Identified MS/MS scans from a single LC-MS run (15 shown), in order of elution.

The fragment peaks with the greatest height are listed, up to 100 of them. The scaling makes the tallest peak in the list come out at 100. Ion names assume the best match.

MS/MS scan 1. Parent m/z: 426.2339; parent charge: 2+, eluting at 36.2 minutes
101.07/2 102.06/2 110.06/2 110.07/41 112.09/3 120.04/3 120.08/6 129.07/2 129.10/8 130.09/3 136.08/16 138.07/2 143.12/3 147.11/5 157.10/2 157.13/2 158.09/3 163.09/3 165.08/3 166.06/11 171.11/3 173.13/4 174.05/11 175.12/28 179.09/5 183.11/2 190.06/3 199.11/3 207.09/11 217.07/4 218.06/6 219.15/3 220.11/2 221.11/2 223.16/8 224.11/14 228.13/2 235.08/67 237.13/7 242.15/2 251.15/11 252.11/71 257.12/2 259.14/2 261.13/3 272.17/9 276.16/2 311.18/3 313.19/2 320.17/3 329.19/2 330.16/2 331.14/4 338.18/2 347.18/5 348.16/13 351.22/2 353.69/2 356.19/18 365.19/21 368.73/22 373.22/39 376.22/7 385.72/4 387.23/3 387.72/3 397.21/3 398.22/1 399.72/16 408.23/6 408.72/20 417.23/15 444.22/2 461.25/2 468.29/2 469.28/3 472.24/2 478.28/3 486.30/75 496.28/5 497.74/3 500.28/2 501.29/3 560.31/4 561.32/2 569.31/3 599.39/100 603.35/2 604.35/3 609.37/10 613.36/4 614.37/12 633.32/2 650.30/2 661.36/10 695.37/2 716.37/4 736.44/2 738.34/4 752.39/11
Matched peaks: 147.11 = y1, 397.21 = y3, 695.37 = y6, 752.39 = y7, 157.10 = b2, 228.13 = b3, 356.19 = b4, 130.09 = y1-17, 338.18 = b4-18, 129.10 = a2, 417.23 = p-18(2+), 101.07 = immonium Q, 136.08 = immonium Y
Proposed peptide: VGAQVSYK
Match probability: 90%
Molecular formula: C38H62N10O12 | Precursor error: -1.9 ppm | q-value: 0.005 | Neutral mass: 850.453 Da

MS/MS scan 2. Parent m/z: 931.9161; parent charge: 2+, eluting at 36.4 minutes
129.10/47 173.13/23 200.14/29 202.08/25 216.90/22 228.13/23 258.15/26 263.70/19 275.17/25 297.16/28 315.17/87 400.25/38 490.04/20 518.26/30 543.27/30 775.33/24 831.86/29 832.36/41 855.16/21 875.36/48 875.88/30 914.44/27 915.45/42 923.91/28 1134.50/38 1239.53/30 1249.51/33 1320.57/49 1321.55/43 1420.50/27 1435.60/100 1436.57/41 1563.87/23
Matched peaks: 275.17 = y2, 518.26 = y4, 1134.50 = y9, 1249.51 = y10, 1320.57 = y11, 1435.60 = y12, 831.86 = y14(2+), 875.36 = y15(2+), 315.17 = b3, 543.27 = b5, 129.10 = y1-18, 258.15 = y2-17, 297.16 = b3-18, 173.13 = a2, 200.14 = int NI-28, 202.08 = int SN, 228.13 = int NI, 832.36 = y14(2+)+i
Proposed peptide: ISNIDADDDKEENEQK
Match probability: 99%
Molecular formula: C74H119N21O35 | Precursor error: -0.1 ppm | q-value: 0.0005 | Neutral mass: 1861.818 Da

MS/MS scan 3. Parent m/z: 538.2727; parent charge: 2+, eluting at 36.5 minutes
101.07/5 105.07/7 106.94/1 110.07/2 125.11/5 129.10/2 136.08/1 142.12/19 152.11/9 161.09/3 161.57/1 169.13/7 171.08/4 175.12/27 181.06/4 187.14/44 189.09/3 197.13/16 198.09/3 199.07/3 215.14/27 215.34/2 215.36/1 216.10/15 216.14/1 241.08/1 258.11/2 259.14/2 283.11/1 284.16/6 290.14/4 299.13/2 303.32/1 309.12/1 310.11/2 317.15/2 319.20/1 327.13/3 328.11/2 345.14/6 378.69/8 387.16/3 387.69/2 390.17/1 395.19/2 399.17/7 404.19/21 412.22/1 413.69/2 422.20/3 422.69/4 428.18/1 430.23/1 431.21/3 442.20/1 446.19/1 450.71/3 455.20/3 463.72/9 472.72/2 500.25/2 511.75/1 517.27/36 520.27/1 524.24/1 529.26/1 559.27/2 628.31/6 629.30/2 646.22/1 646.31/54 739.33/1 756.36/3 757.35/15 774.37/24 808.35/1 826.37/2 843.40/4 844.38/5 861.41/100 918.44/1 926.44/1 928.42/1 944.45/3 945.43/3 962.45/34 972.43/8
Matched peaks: 175.12 = y1, 290.14 = y2, 404.19 = y3, 517.27 = y4, 259.14 = y4(2+), 646.31 = y5, 774.37 = y6, 387.69 = y6(2+), 861.41 = y7, 431.21 = y7(2+), 962.45 = y8, 215.14 = b2, 430.23 = b4, 559.27 = b5, 387.16 = y3-17, 500.25 = y4-17, 628.31 = y5-18, 756.36 = y6-18, 757.35 = y6-17, 378.69 = y6-18(2+), 843.40 = y7-18, 844.38 = y7-17, 422.20 = y7-18(2+), 422.69 = y7-17(2+), 944.45 = y8-18, 945.43 = y8-17, 472.72 = y8-18(2+), 197.13 = b2-18, 284.16 = b3-18, 412.22 = b4-18, 187.14 = a2, 529.26 = p-18(2+), 161.09 = int TS-28, 171.08 = int TS-18, 189.09 = int TS, 198.09 = int SQ-18, 216.10 = int SQ, 258.11 = int QE, 299.13 = int TSQ-18, 317.15 = int TSQ, 327.13 = int SQE-18, 345.14 = int SQE, 446.19 = int TSQE, 101.07 = immonium Q
Proposed peptide: LTSQEINDR
Match probability: 99%
Molecular formula: C43H74N14O18 | Precursor error: +0.3 ppm | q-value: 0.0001 | Neutral mass: 1074.531 Da

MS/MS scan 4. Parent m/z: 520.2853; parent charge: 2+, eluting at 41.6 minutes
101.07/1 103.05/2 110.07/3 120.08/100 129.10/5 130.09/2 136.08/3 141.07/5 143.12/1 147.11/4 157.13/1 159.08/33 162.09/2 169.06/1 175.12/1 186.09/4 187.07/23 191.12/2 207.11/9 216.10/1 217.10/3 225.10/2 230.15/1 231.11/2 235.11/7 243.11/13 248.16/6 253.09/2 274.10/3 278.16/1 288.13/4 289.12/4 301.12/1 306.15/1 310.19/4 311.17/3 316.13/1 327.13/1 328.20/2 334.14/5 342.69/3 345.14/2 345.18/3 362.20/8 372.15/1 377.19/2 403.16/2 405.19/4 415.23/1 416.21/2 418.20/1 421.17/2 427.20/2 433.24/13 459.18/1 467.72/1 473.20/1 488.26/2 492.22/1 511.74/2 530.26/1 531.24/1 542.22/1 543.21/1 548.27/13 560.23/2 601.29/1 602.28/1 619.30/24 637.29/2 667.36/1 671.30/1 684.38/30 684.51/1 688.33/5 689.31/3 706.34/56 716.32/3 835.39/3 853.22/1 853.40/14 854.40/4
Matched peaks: 175.12 = y1, 488.26 = y4, 684.38 = y6, 342.69 = y6(2+), 186.09 = b2, 243.11 = b3, 667.36 = y6-17, 169.06 = b2-17, 225.10 = b3-18, 101.07 = immonium Q
Proposed peptide: ANGIPVANQR
Match probability: 90%
Molecular formula: C43H74N16O14 | Precursor error: -1.0 ppm | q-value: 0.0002 | Neutral mass: 1038.556 Da

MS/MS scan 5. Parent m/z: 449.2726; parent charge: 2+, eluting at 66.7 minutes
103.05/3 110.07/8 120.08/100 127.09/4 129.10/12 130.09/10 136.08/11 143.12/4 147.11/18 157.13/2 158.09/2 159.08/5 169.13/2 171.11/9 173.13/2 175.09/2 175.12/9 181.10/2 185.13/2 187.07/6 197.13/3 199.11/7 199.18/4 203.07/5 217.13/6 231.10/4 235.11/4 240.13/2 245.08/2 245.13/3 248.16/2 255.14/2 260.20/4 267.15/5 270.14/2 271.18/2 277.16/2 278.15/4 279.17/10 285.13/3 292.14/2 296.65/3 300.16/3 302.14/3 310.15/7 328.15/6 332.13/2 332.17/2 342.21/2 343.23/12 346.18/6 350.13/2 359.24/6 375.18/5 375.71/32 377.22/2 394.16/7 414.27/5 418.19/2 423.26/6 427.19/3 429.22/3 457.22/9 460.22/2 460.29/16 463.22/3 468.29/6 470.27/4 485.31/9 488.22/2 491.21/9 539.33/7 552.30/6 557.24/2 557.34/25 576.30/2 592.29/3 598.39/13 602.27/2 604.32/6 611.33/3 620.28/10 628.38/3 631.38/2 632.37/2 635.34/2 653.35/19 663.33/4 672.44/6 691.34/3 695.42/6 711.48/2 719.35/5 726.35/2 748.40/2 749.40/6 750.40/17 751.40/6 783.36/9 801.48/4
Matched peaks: 147.11 = y1, 343.23 = y3, 414.27 = y4, 485.31 = y5, 598.39 = y6, 711.48 = y7, 187.07 = b2, 300.16 = b3, 129.10 = y1-18, 130.09 = y1-17, 159.08 = a2
Proposed peptide: DAIIAAPVK
Match probability: 90%
Molecular formula: C41H72N10O12 | Precursor error: -2.7 ppm | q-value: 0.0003 | Neutral mass: 896.531 Da

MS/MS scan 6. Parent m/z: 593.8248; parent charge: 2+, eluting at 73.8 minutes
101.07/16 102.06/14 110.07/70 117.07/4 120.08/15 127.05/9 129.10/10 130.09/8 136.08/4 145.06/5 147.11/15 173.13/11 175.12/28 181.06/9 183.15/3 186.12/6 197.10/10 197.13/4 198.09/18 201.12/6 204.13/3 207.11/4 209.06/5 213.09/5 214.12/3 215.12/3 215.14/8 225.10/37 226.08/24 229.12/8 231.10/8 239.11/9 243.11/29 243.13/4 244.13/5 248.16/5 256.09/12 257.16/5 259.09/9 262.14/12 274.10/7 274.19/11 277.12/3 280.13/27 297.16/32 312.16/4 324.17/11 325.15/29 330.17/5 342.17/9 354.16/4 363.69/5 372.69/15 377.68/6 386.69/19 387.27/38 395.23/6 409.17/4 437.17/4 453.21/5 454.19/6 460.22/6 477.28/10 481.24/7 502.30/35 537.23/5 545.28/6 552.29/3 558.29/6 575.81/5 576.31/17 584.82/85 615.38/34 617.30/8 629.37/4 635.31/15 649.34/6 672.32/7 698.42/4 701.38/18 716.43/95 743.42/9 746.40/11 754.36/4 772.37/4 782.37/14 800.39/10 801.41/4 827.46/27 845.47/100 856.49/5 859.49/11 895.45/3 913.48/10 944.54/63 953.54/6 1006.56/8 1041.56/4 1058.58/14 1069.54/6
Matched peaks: 175.12 = y1, 274.19 = y2, 387.27 = y3, 502.30 = y4, 615.38 = y5, 716.43 = y6, 845.47 = y7, 944.54 = y8, 1058.58 = y9, 243.11 = b2, 342.17 = b3, 257.16 = y2-17, 698.42 = y6-18, 827.46 = y7-18, 1041.56 = y9-17, 225.10 = b2-18, 226.08 = b2-17, 324.17 = b3-18, 325.15 = b3-17, 453.21 = b4-18, 454.19 = b4-17, 782.37 = b7-18, 895.45 = b8-18, 101.07 = a1, 215.12 = a2, 584.82 = p-18(2+), 186.12 = int NV-28, 197.13 = int TL-18, 201.12 = int VE-28, 213.09 = int ET-18, 214.12 = int NV, 215.14 = int TL, 229.12 = int VE, 231.10 = int ET, 312.16 = int VET-18, 330.17 = int VET, 102.06 = immonium E
Proposed peptide: QNVETLDIVR
Match probability: 99%
Molecular formula: C50H87N15O18 | Precursor error: -0.3 ppm | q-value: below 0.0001 | Neutral mass: 1185.635 Da
Probably mixed in: HTELPGHFIGLNTVDK, charge 3, m/z 593.31; its peaks: 147.11 = y1, 239.11 = b2, 262.14 = y2, 481.24 = b4, 635.31 = b6, 746.40 = y7, 772.37 = b7, 859.49 = y8, 1006.56 = y9

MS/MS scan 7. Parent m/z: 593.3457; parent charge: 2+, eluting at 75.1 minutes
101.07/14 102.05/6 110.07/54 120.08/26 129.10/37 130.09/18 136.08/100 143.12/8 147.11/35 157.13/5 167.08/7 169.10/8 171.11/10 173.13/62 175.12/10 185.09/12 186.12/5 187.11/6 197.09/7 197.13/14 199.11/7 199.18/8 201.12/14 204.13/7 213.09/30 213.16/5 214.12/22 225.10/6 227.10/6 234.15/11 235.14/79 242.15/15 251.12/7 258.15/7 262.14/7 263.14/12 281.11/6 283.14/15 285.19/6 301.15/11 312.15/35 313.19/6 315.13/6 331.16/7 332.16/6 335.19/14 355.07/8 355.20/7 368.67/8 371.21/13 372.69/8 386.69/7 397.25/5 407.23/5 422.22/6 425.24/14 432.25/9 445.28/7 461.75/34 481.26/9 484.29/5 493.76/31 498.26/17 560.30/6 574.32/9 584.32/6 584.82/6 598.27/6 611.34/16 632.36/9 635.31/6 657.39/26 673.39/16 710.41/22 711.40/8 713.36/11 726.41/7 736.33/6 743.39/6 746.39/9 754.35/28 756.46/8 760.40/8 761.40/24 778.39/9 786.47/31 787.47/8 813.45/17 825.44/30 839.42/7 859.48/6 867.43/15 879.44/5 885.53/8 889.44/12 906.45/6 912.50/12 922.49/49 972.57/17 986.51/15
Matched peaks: 147.11 = y1, 445.28 = y4, 574.32 = y5, 673.39 = y6, 786.47 = y7, 885.53 = y8, 972.57 = y9, 214.12 = b2, 301.15 = b3, 129.10 = y1-18, 130.09 = y1-17, 197.09 = b2-17, 283.14 = b3-18, 186.12 = a2, 102.05 = immonium E
Proposed peptide: VNSVLVENALK
Match probability: 90%
Molecular formula: C52H92N14O17 | Precursor error: +0.3 ppm | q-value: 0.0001 | Neutral mass: 1184.677 Da
Probably mixed in: HGINTSSGIVSELIHSK, charge 3, m/z 593.65; its peaks: 234.15 = y2, 371.21 = y3, 422.22 = b4, 484.29 = y4, 754.35 = b8, 813.45 = y7, 867.43 = b9

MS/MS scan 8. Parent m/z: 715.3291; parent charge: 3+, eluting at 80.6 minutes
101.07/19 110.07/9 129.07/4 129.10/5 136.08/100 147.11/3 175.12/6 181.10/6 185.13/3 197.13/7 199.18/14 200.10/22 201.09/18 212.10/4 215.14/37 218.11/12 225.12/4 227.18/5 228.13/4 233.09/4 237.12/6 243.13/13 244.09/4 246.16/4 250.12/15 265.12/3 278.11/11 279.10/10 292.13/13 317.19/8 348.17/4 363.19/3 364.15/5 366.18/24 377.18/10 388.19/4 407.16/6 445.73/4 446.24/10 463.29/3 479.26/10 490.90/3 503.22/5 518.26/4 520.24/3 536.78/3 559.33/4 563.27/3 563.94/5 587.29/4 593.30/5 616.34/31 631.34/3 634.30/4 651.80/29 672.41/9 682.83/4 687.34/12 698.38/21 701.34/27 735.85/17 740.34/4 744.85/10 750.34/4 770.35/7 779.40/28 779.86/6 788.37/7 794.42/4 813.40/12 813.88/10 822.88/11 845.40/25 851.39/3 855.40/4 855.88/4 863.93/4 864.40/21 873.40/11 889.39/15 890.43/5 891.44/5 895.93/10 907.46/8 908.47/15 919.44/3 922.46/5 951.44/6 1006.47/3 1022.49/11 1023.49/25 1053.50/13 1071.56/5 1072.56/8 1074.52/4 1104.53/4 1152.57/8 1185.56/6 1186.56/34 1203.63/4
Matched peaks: 218.11 = y2, 366.18 = b3, 479.26 = b4, 593.30 = b5, 1074.52 = b9, 651.80 = b12(2+), 701.34 = b13(2+), 744.85 = b14(2+), 788.37 = b15(2+), 200.10 = y2-18, 201.09 = y2-17, 364.15 = y3-17, 1006.47 = y19-17(2+), 348.17 = b3-18, 919.44 = b8-18, 735.85 = b14-18(2+), 779.86 = b15-17(2+), 822.88 = b16-18(2+), 873.40 = b17-18(2+), 101.07 = immonium Q, 110.07 = immonium H, 136.08 = immonium Y
Proposed peptide: DIHINWTGHGGNVSSSTYQA
Match probability: 99%
Molecular formula: C92H134N28O32 | Precursor error: -3.0 ppm | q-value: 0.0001 | Neutral mass: 2142.965 Da

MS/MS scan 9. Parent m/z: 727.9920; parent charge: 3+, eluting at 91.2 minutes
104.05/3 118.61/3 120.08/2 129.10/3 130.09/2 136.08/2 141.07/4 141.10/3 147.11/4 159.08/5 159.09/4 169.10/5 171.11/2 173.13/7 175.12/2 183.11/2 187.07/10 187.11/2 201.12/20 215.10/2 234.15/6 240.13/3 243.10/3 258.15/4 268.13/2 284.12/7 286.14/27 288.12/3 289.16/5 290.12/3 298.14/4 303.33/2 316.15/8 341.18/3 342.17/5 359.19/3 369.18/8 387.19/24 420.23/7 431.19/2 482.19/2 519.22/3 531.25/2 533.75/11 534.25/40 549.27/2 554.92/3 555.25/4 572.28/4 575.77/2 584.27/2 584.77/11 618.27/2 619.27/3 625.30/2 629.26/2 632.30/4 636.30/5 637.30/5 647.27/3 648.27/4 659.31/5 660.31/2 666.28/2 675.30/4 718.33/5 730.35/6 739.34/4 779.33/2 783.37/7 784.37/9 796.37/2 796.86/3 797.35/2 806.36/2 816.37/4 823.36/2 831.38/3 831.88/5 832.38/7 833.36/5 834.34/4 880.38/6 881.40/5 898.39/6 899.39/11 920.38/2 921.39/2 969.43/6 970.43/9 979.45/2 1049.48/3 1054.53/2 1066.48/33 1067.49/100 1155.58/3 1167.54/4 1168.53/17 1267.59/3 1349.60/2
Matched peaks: 175.12 = y1, 289.16 = y2, 519.22 = y4, 632.30 = y5, 779.33 = y6, 880.38 = y7, 979.45 = y8, 1349.60 = y12, 675.30 = y12(2+), 796.37 = y14(2+), 159.08 = b2, 290.12 = b3, 833.36 = b8, 618.27 = y11-17(2+), 141.07 = b2-18, 104.05 = immonium M
Proposed peptide: TGMVSDIEPDGTVTM[Oxidation]LDDNR
Match probability: 90%
Molecular formula: C87H144N24O37S2 | Precursor error: -1.1 ppm | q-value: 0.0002 | Neutral mass: 2180.954 Da

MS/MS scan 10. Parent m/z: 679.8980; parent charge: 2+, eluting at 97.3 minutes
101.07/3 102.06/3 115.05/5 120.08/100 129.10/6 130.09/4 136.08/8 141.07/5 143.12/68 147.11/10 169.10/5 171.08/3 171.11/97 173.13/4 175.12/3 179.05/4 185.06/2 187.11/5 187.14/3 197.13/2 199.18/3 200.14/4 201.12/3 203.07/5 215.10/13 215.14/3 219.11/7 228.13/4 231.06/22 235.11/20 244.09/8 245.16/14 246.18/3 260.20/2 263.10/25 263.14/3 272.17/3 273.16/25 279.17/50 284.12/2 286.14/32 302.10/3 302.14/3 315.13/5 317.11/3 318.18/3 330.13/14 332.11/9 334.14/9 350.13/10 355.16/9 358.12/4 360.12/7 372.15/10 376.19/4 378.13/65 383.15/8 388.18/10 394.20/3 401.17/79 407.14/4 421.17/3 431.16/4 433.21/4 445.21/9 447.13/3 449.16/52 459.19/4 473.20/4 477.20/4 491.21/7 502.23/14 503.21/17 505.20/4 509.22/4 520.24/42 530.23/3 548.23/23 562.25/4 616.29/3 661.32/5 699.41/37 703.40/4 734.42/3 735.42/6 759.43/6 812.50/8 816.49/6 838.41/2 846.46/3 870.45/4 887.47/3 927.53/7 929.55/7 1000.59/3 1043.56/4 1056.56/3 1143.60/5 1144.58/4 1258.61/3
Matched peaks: 147.11 = y1, 246.18 = y2, 703.40 = y6, 816.49 = y7, 171.11 = b2, 129.10 = y1-18, 130.09 = y1-17, 143.12 = a2, 101.07 = immonium Q, 102.06 = immonium E
Proposed peptide: GLTSALIESQLVK
Match probability: 99%
Molecular formula: C60H107N15O20 | Precursor error: -0.2 ppm | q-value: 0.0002 | Neutral mass: 1357.781 Da

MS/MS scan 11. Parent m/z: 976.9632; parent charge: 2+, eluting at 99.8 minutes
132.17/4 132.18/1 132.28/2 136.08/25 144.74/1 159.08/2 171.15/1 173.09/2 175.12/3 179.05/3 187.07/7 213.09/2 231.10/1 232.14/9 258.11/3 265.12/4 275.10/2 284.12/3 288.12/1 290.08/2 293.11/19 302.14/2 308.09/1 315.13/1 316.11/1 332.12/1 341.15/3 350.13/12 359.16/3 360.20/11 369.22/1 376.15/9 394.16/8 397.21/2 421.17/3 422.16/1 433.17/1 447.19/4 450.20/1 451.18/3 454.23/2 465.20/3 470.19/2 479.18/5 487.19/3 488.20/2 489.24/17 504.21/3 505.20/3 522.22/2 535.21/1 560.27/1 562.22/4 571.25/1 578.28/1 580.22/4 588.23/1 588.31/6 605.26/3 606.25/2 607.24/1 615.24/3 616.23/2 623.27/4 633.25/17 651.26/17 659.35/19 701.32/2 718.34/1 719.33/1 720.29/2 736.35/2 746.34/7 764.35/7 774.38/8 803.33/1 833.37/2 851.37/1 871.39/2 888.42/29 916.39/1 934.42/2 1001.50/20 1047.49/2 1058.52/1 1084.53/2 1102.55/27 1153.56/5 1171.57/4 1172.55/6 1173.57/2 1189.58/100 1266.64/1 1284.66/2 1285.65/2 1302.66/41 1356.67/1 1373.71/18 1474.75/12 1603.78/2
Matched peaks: 175.12 = y1, 232.14 = y2, 360.20 = y3, 489.24 = y4, 588.31 = y5, 659.35 = y6, 774.38 = y7, 888.42 = y8, 1001.50 = y9, 1102.55 = y10, 1189.58 = y11, 1302.66 = y12, 1373.71 = y13, 1474.75 = y14, 1603.78 = y15, 187.07 = b2, 350.13 = b3, 479.18 = b4, 580.22 = b5, 651.26 = b6, 764.35 = b7, 851.37 = b8, 871.39 = y8-17, 1171.57 = y11-18, 1172.55 = y11-17, 1284.66 = y12-18, 1285.65 = y12-17, 1356.67 = y13-17, 332.12 = b3-18, 562.22 = b5-18, 633.25 = b6-18, 746.34 = b7-18, 833.37 = b8-18, 934.42 = b9-18, 1047.49 = b10-18, 159.08 = a2, 451.18 = a4, 623.27 = a6, 736.35 = a7, 173.09 = int TA, 213.09 = int ET-18, 231.10 = int ET, 258.11 = int EQ, 265.12 = int EY-28, 275.10 = int EY-18, 284.12 = int ETA-18, 293.11 = int EY, 302.14 = int ETA, 315.13 = int EQG, 376.15 = int YET-18, 394.16 = int YET, 422.16 = int EYE, 465.20 = int YETA, 136.08 = immonium Y
Proposed peptide: GEYETAISTLNDAVEQGR
Match probability: 99%
Molecular formula: C81H129N23O33 | Precursor error: -0.2 ppm | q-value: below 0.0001 | Neutral mass: 1951.912 Da

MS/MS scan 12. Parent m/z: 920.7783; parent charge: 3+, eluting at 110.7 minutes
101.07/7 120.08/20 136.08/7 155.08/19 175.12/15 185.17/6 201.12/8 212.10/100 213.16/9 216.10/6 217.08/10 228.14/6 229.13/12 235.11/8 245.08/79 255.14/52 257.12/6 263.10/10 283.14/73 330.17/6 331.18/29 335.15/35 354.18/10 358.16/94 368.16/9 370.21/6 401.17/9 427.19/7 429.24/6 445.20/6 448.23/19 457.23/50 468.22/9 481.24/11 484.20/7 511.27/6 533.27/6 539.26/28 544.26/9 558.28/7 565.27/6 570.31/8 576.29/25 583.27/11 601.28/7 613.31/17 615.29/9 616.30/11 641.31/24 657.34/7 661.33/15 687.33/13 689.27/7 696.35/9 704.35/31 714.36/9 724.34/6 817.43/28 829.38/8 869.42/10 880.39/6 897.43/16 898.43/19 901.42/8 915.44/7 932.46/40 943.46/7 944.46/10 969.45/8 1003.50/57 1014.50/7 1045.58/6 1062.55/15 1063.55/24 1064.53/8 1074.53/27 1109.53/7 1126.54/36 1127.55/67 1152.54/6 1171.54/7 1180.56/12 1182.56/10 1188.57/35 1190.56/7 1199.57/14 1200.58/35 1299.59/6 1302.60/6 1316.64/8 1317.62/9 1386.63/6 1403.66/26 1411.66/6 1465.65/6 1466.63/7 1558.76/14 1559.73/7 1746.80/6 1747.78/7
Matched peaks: 175.12 = y1, 335.15 = y2, 448.23 = y3, 576.29 = y4, 704.35 = y5, 817.43 = y6, 932.46 = y7, 1003.50 = y8, 1074.53 = y9, 1188.57 = y10, 1316.64 = y11, 1403.66 = y12, 1746.80 = y15, 1152.54 = y21(2+), 245.08 = b2, 358.16 = b3, 457.23 = b4, 570.31 = b5, 657.34 = b6, 714.36 = b7, 915.44 = b9, 1014.50 = b10, 558.28 = y4-18, 696.35 = b7-18, 897.43 = b9-18, 217.08 = a2, 330.17 = a3, 429.24 = a4, 185.17 = int IV-28, 201.12 = int LS, 213.16 = int IV, 216.10 = int SQ, 229.13 = int QQ-28, 257.12 = int QQ, 370.21 = int LQQ, 101.07 = immonium Q
Proposed peptide: DEIVLSGNSVEDVSQNAADLQQIC[Carbamidomethyl]R
Match probability: 99%
Molecular formula: C112H186N34O45S | Precursor error: +3.6 ppm | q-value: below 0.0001 | Neutral mass: 2759.313 Da

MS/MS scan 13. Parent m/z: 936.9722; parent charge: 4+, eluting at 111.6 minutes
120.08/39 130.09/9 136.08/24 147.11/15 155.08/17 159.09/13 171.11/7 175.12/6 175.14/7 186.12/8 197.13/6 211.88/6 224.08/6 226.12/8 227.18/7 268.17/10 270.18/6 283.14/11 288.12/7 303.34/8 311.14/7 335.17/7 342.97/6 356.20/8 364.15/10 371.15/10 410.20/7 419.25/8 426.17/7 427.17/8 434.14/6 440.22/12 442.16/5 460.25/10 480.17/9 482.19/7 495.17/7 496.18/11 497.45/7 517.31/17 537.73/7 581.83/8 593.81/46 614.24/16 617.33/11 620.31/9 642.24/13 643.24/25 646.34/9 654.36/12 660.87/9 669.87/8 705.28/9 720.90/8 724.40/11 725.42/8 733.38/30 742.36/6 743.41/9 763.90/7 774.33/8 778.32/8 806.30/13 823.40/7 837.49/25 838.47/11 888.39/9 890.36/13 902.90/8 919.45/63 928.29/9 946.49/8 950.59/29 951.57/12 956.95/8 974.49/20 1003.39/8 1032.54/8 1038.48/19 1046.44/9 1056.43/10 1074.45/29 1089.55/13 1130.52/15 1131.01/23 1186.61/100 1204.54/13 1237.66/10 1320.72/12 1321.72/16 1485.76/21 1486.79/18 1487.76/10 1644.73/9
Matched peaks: 147.11 = y1, 517.31 = y4, 646.34 = y5, 733.38 = y6, 919.45 = y7, 1032.54 = y8, 1089.55 = y9, 1186.61 = y10, 593.81 = y10(2+), 1038.48 = y19(2+), 1130.52 = y21(2+), 356.20 = b3, 724.40 = b7, 837.49 = b8, 419.25 = b8(2+), 950.59 = b9, 669.87 = b13(2+), 743.41 = b14(2+), 130.09 = y1-17, 620.31 = y11-18(2+), 581.83 = b11-18(2+), 1320.72 = b13-18, 1321.72 = b13-17, 660.87 = b13-18(2+), 155.08 = int PG, 171.11 = int GI, 226.12 = int PQ, 227.18 = int LI, 268.17 = int PGI, 288.12 = int TEG, 120.08 = immonium F, 136.08 = immonium Y, 159.09 = immonium W
Proposed peptide: AQRPGTLIITEGTFPSPQSGGYDNAPGIWSEEQIK
Match probability: 90%
Molecular formula: C166H254N44O55 | Precursor error: +4.4 ppm | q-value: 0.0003 | Neutral mass: 3743.860 Da

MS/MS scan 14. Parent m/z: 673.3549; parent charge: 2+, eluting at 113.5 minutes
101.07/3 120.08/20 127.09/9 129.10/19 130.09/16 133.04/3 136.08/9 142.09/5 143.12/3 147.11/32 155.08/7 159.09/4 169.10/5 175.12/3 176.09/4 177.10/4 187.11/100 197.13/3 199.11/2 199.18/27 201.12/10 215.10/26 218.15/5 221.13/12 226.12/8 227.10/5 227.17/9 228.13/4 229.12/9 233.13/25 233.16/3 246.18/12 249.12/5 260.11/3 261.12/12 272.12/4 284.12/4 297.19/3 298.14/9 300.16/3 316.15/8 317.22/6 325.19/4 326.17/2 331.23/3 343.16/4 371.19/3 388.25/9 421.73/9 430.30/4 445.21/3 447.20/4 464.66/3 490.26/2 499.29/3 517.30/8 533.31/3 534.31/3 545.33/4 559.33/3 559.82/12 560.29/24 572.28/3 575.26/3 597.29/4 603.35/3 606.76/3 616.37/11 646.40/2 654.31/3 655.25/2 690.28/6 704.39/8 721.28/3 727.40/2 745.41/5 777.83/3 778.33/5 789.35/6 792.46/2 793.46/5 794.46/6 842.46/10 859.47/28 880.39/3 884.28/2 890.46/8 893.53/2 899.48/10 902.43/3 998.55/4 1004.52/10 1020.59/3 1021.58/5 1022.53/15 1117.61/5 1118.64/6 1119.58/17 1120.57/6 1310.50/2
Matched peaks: 175.12 = y1, 490.26 = y4, 603.35 = y5, 704.39 = y6, 890.46 = y7, 1004.52 = y8, 1117.61 = y9, 229.12 = b2, 201.12 = a2, 159.09 = immonium W
Proposed peptide: DIINWTIVSER
Match probability: 90%
Molecular formula: C60H96N16O19 | Precursor error: -6.3 ppm | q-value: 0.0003 | Neutral mass: 1344.695 Da

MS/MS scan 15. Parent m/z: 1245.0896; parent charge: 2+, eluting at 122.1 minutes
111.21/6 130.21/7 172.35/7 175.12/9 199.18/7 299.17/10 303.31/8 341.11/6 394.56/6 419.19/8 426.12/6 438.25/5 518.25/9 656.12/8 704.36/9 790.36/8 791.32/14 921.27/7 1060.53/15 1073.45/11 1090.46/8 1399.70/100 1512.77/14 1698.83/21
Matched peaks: 175.12 = y1, 419.19 = y3, 518.25 = y4, 704.36 = y6, 1060.53 = y9, 1399.70 = y12, 1512.77 = y13, 1698.83 = y15, 791.32 = b8, 1090.46 = b11, 1073.45 = b11-17
Proposed peptide: SDSSNSNVGEIPLEDLQSVVEDR
Match probability: 90%
Molecular formula: C101H165N29O44 | Precursor error: +3.3 ppm | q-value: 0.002 | Neutral mass: 2488.165 Da

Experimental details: The enzyme used for digestion was trypsin. Fragmentation mode: HCD.